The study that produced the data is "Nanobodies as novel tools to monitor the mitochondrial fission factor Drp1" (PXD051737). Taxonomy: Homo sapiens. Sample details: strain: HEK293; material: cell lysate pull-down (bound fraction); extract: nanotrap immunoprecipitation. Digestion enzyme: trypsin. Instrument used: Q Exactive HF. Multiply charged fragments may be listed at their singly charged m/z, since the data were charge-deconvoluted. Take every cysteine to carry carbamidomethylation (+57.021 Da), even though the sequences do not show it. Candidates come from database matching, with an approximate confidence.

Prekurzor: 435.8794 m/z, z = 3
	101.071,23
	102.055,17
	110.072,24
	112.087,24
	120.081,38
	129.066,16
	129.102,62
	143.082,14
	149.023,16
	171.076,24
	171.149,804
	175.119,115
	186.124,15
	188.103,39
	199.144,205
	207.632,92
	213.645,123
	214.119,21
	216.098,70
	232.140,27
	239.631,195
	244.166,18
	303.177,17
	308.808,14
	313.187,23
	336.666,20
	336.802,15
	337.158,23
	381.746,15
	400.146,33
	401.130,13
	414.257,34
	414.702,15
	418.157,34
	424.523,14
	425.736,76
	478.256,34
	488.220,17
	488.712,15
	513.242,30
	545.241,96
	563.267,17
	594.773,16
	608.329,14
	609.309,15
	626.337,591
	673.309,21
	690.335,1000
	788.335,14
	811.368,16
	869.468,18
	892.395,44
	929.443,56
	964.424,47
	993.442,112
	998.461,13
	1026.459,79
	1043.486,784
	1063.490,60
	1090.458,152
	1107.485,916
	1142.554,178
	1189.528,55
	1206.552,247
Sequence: VVNTSDPDM(+15.99)RR
Match probability: 0.99
Lower-ranked matches: n/a
PTMs: oxidation on M9
Elemental formula: C51H88N18O20S
Calculated monoisotopic mass: 1304.6143 Da
Cleavages seen: 7 of 10
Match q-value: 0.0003
From protein: Endoplasmic reticulum membrane protein complex subunit 7 (EMC7, Q9NPA0)
Residues: 182-192
Protein's organism: Homo sapiens
Neutral mass: 1304.616 Da
Annotated peaks:
	101.071,23 <none>
	102.055,17 <none>
	110.072,24 <none>
	112.087,24 <Imm-R-NH3>
	120.081,38 <none>
	129.066,16 <none>
	129.102,62 <none>
	143.082,14 <none>
	149.023,16 <none>
	171.076,24 <none>
	171.149,804 <a2+>
	175.119,115 <y1+>
	186.124,15 <internal VN-CO>
	188.103,39 <internal NT-CO>
	199.144,205 <b2+>
	207.632,92 <y3-CH4SO++>
	213.645,123 <none>
	214.119,21 <internal VN>
	216.098,70 <internal NT>
	232.140,27 <none>
	239.631,195 <y3++>
	244.166,18 <none>
	303.177,17 <none>
	308.808,14 <none>
	313.187,23 <b3+>
	336.666,20 <y5-H2O++>
	336.802,15 <none>
	337.158,23 <y5-NH3++>
	381.746,15 <none>
	400.146,33 <none>
	401.130,13 <none>
	414.257,34 <y3-CH4SO+>
	414.702,15 <none>
	418.157,34 <internal NTSD>
	424.523,14 <none>
	425.736,76 <none>
	478.256,34 <y3+>
	488.220,17 <y8-H2O++>
	488.712,15 <y8-NH3++>
	513.242,30 <none>
	545.241,96 <y9-H2O++>
	563.267,17 <none>
	594.773,16 <y10-H2O++>
	608.329,14 <none>
	609.309,15 <none>
	626.337,591 <y5-CH4SO+>
	673.309,21 <y5-NH3+>
	690.335,1000 <y5+>
	788.335,14 <y6-NH3+>
	811.368,16 <none>
	869.468,18 <none>
	892.395,44 <y7+>
	929.443,56 <y8-CH4SO+>
	964.424,47 <none>
	993.442,112 <y8+>
	998.461,13 <none>
	1026.459,79 <none>
	1043.486,784 <y9-CH4SO+>
	1063.490,60 <none>
	1090.458,152 <y9-NH3+>
	1107.485,916 <y9+>
	1142.554,178 <y10-CH4SO+>
	1189.528,55 <y10-NH3+>
	1206.552,247 <y10+>